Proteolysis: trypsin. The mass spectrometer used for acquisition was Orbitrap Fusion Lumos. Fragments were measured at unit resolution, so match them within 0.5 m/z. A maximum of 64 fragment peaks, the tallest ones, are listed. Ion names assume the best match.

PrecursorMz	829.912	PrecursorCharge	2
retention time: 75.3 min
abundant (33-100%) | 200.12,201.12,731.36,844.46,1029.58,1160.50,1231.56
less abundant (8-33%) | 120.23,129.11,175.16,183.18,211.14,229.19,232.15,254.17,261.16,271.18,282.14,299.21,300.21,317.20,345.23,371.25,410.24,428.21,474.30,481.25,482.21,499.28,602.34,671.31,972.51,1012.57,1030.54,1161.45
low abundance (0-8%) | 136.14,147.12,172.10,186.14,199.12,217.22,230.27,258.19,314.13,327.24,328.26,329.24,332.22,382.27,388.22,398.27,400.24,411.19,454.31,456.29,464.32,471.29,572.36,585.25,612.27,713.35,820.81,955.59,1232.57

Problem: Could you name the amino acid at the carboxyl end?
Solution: Arginine, R.

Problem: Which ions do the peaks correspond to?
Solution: 175.16 [y1]; 232.15 [y2]; 345.23 [y3]; 474.30 [y4]; 602.34 [y5]; 731.36 [y6]; 844.46 [y7]; 972.51 [y8]; 1029.58 [y9]; 1160.50 [y10]; 1231.56 [y11]; 229.19 [b2]; 300.21 [b3]; 428.21 [b4]; 499.28 [b5]; 327.24 [y3-H2O]; 456.29 [y4-H2O]; 585.25 [y5-NH3]; 713.35 [y6-H2O]; 955.59 [y8-NH3]; 1012.57 [y9-NH3]; 671.31 [y12-H2O++]; 211.14 [b2-H2O]; 282.14 [b3-H2O]; 410.24 [b4-H2O]; 481.25 [b5-H2O]; 612.27 [b6-H2O]; 400.24 [a4]; 471.29 [a5]; 1030.54 [y9 13C]; 1161.45 [y10 13C]; 1232.57 [y11 13C]

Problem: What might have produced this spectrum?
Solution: EVAQAMGQLEQELGR (99%)